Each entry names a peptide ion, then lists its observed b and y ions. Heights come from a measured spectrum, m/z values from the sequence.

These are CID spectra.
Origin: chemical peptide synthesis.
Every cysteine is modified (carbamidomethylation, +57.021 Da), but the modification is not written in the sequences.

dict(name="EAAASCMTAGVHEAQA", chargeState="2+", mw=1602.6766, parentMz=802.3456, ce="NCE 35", peakList=[(757.822, 100, "b15++"), (555.252, 94, "y5"), (711.342, 85, "y7"), (782.379, 55, "y8"), (883.427, 49, "y9"), (1049.439, 42, "b11"), (1261.530, 38, "y12"), (1386.578, 34, "b14"), (1014.467, 30, "y10"), (1174.498, 29, "y11"), (693.792, 28, "b14++"), (702.306, 26, "y14++"), (893.349, 25, "b9"), (658.274, 16, "b13++"), (721.264, 12, "b7"), (654.321, 12, "y6"), (666.787, 11, "y13++"), (822.312, 10, "b8"), (1186.498, 10, "b12"), (1332.567, 10, "y13"), (631.269, 7, "y12++"), (950.371, 7, "b10"), (1315.541, 7, "b13"), (590.224, 6, "b6"), (343.161, 5, "b4"), (430.193, 5, "b5"), (418.193, 4, "y4"), (272.124, 3, "b3"), (1403.604, 3, "y14"), (593.753, 2, "b12++"), (737.824, 2, "y15++"), (289.151, 2, "y3"), (442.217, 1, "y9++"), (391.693, 1, "y8++"), (1474.641, 1, "y15")])

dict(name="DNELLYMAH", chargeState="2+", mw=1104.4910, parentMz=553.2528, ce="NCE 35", peakList=[(521.218, 100, "y4"), (634.302, 65, "y5"), (585.288, 39, "b5"), (747.386, 37, "y6"), (472.204, 29, "b4"), (748.351, 28, "b6"), (358.154, 21, "y3"), (359.120, 21, "b3"), (876.428, 17, "y7"), (230.077, 12, "b2"), (438.718, 7, "y7++"), (495.739, 6, "y8++"), (950.429, 5, "b8"), (227.114, 5, "y2"), (879.392, 3, "b7"), (374.197, 2, "y6++"), (156.077, 2, "y1"), (261.112, 1, "y4++"), (317.655, 1, "y5++"), (990.471, 1, "y8")])

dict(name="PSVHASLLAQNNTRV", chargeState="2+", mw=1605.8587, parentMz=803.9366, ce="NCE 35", peakList=[(1115.617, 100, "y10"), (745.397, 87, "b14++"), (915.501, 73, "y8"), (662.360, 72, "y12++"), (1186.654, 61, "y11"), (731.379, 46, "y6"), (603.321, 39, "y5"), (692.373, 34, "b7"), (1028.585, 31, "y9"), (876.494, 30, "b9"), (1004.552, 23, "b10"), (492.257, 20, "b5"), (711.894, 18, "y13++"), (1323.713, 14, "y12"), (421.219, 13, "b4"), (579.289, 12, "b6"), (755.410, 11, "y14++"), (489.278, 9, "y4"), (1118.595, 8, "b11"), (375.235, 6, "y3"), (1232.638, 6, "b12"), (1333.686, 4, "b13"), (274.187, 3, "y2"), (403.232, 3, "b8++"), (458.254, 1, "y8++"), (667.347, 1, "b13++"), (558.312, 1, "y10++"), (284.160, 1, "b3"), (805.457, 1, "b8"), (1509.813, 1, "y14"), (1422.781, 1, "y13"), (401.712, 1, "y7++")])